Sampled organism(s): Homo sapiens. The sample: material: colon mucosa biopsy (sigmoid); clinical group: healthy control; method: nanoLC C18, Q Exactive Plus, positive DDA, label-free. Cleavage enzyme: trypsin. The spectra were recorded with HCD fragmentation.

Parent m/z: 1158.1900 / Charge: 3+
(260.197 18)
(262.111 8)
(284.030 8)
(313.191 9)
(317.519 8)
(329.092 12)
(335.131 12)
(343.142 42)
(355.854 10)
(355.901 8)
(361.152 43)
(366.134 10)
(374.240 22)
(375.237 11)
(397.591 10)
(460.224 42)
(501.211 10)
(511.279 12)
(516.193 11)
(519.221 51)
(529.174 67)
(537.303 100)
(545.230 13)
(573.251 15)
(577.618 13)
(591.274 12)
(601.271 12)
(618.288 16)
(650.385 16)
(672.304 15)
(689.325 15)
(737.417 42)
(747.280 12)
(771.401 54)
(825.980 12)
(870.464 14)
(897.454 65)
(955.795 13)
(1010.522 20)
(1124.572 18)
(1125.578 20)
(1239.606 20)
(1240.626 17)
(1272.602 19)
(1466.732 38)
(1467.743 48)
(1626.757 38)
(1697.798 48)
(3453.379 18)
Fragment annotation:
260.20: y2+
343.14: b3-H2O+
361.15: b3+
374.24: y3+
460.22: b4+
519.22: PSGNY internal
537.30: y4+
573.25: b5-H2O+
618.29: PSGNYV internal
650.39: y5+
737.42: y6+
897.45: y7+
1010.52: y8+
1124.57: y9+
1125.58: y9+ M+1
1239.61: y10+
1466.73: y13+
1467.74: y13+ M+1
1626.76: y14+
1697.80: y15+
Potential peptides:
- SSWVMTC(+57.02)AYAPSGNYVAC(+57.02)GGLDNIC(+57.02)SIYNLK as its M+1 isotope [strong, 85%]
PTMs: carbamidomethylation on C7, carbamidomethylation on C18 and carbamidomethylation on C25
Molecular formula: C150H227N39O48S4
Residues whose order the peaks leave open: S1-W3, M5-V16, G19-L21, L30-K31